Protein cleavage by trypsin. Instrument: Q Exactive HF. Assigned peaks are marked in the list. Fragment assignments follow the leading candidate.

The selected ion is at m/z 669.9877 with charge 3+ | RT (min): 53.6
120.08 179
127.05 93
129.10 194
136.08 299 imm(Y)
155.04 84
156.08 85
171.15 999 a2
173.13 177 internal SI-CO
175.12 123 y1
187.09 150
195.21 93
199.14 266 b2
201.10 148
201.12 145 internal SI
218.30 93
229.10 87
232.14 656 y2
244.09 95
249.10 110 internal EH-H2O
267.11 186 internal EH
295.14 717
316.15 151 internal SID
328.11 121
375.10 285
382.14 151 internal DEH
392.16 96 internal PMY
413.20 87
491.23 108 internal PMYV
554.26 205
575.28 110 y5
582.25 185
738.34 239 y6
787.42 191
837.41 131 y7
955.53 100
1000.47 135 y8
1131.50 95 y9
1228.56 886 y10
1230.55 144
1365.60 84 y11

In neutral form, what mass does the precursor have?
2006.941 Da, calculated as (m/z − 1.00728) × 3.

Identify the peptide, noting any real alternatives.
VVSIDEHPMYVYEVDGR (firm)

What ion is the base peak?
That's a2 at m/z 171.15, in other words the first 2 residues (VV), charge 1+, minus CO.

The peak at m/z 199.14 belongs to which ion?
The annotation at m/z 199.14 is b2, which stands for the first 2 residues (VV), charge 1+.

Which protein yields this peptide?
Laccase abr2 (abr2, E9RBR0, Aspergillus fumigatus), residues 295 to 311 (not unique: other genes encoding it, 6).